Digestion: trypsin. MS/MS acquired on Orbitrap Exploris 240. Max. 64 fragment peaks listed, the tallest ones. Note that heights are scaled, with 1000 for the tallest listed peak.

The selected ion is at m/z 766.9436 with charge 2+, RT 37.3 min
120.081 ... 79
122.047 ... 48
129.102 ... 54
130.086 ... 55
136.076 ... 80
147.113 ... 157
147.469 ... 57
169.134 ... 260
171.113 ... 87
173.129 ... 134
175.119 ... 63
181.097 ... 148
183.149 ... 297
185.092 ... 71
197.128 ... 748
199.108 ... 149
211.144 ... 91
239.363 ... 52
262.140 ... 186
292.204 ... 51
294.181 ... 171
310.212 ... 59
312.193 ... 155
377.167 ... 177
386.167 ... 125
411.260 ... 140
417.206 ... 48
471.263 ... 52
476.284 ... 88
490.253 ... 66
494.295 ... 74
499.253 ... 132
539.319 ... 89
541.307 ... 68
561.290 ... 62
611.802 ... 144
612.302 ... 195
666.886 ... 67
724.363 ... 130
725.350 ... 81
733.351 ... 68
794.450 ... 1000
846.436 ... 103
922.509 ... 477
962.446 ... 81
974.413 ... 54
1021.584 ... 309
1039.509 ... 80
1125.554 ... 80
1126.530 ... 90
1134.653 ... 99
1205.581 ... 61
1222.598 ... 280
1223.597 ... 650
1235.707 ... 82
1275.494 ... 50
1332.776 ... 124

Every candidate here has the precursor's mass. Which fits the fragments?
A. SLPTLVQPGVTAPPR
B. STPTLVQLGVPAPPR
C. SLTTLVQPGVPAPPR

It's A: SLPTLVQPGVTAPPR. Tally of matched b and y ions: 9 for A, 1 for B and 3 for C.

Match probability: 99%
Peak assignments: a2 = 173.129; y1 = 175.119; internal LPT-H2O = 294.181; internal LPT = 312.193; internal PTLV = 411.260; b5-H2O = 494.295; internal PTLVQ = 539.319; y5 = 541.307; y13²⁺ = 666.886; y8 = 794.450; y9 = 922.509; y10 = 1021.584; y11 = 1134.653; y12 = 1235.707; y13 = 1332.776